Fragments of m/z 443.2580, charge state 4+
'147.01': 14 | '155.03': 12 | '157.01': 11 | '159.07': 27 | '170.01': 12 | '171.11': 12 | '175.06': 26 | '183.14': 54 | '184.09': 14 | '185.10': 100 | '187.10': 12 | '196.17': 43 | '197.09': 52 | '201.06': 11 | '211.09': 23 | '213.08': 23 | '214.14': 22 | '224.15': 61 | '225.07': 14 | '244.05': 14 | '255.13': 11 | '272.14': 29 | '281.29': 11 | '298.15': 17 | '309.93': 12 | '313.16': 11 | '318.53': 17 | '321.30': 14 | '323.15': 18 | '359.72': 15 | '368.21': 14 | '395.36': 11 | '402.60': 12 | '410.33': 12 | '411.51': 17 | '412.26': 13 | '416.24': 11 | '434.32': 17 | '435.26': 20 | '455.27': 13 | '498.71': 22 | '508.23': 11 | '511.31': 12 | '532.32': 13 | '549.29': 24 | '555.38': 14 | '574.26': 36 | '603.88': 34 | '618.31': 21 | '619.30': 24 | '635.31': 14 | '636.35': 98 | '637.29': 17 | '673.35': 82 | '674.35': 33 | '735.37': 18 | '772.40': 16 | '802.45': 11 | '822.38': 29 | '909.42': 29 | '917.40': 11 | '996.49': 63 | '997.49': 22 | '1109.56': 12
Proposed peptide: QLVSK(+8)PLSSSVSNNK(+8)R(+10) [almost certain]
PTMs: a heavy SILAC label on K5, a heavy SILAC label on K15 and a heavy SILAC label on R16; Chemical formula: C55[13C]18H130N16[15N]8O25
Marked peaks: y1 185.10, b2-18 224.15, a3 313.16, y2 321.30, b3-18 323.15, y6^2+ 368.21, y3 435.26, y8^2+ 455.27, y9^2+ 498.71, y4 549.29, y10^2+ 555.38, y11^2+ 603.88, y5-18 618.31, y5-17 619.30, y5 636.35, y5 iso1 637.29, y6 735.37, y7 822.38, y8 909.42, y9 996.49, y9 iso1 997.49, y10 1109.56

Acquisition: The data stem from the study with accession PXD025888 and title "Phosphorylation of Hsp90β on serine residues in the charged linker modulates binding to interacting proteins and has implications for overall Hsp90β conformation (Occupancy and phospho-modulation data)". Sample from Homo sapiens. Recorded on Orbitrap Fusion. MS2 resolution: low (0.5 m/z tolerance).